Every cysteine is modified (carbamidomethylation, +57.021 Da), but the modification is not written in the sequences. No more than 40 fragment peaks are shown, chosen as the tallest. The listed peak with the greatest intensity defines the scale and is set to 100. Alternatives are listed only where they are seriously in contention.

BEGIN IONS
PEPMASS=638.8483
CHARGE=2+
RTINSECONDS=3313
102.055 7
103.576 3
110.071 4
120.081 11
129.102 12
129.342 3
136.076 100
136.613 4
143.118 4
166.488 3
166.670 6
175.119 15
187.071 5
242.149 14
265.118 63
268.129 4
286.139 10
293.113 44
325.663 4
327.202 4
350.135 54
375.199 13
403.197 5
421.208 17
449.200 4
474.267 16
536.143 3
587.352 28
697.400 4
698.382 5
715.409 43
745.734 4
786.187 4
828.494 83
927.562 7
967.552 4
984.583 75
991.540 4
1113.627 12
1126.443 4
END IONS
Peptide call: YEGVLQLVEAR
Reliability: firm, 99%
Other possibilities: none in contention
Chemical formula: C57H93N15O18
Mass error: -0.2 ppm
Share of listed intensity explained: 89%
Bond coverage: 9 of 10
Species: Homo sapiens
Order not shown by the fragments: E9-A10
Fragment assignments:
ion	m/z
y1	175.119
y3	375.199
y4	474.267
y5	587.352
y6	715.409
y7	828.494
y8	927.562
y9	984.583
y10	1113.627
b2	293.113
b3	350.135
b4	449.200
y6-H2O	697.400
y6-NH3	698.382
y9-NH3	967.552
a2	265.118
a4	421.208
EG internal	187.071
LQ internal	242.149
EGV-H2O internal	268.129
EGV internal	286.139
immonium E	102.055
immonium Y	136.076

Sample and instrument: The sample analysed here came from Homo sapiens. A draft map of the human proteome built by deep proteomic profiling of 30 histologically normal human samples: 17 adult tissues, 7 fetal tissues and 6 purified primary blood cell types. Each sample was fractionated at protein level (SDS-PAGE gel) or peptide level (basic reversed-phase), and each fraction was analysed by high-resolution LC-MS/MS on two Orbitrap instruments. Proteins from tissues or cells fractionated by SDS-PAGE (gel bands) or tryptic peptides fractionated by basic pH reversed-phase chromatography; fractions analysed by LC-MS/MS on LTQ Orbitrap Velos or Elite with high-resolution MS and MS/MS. Sample details: clinical group: histologically normal; time: adult; material: liver; extract: basic reversed-phase peptide fractionation; method: basic reversed-phase fractionation, LTQ Orbitrap Velos; fraction: 23. The peptide ions were fragmented by HCD.